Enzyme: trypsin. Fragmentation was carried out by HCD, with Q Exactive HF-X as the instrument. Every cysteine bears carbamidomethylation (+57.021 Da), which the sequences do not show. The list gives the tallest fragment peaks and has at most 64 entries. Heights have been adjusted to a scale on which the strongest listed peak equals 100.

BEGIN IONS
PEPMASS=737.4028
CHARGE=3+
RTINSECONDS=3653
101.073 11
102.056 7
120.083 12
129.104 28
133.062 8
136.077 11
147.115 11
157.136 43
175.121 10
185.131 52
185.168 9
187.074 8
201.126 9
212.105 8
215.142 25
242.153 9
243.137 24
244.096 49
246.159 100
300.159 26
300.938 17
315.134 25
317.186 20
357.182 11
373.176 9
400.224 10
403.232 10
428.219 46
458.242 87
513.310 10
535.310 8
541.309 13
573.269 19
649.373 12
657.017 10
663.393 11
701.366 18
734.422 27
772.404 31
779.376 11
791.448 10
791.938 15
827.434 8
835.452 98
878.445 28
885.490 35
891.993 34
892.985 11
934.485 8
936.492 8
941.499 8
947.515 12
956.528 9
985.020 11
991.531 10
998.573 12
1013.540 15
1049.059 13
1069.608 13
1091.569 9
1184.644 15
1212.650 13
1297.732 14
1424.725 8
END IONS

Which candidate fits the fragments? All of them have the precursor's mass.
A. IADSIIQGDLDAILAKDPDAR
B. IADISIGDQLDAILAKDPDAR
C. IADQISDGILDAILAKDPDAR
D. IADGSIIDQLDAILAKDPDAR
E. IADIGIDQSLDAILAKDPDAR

C; IADQISDGILDAILAKDPDAR. A count of matched b and y ions gives 16 for A, 16 for B, 21 for C, 18 for D and 16 for E.

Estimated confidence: 99%
Identified fragments: y(1) at 175.121 | y(2) at 246.159 | y(4) at 458.242 | y(5) at 573.269 | y(6) at 701.366 | y(7) at 772.404 | y(8) at 885.490 | y(9) at 998.573 | y(10) at 1069.608 | y(10)++ at 535.310 | y(11) at 1184.644 | y(12) at 1297.732 | y(12)++ at 649.373 | y(14)++ at 734.422 | y(15)++ at 791.938 | y(16)++ at 835.452 | y(17)++ at 891.993 | y(19)++ at 1013.540 | y(20)++ at 1049.059 | b(2) at 185.131 | b(3) at 300.159 | b(4) at 428.219 | b(5) at 541.309 | y(18)-NH3++ at 947.515 | a(2) at 157.136 | a(4) at 400.224 | a(5) at 513.310 | internal AD at 187.074 | internal IS at 201.126 | internal QI at 242.153 | internal DQ at 244.096 | internal ADQ at 315.134 | internal DQI at 357.182 | internal ISDG at 373.176 | imm(Q) at 101.073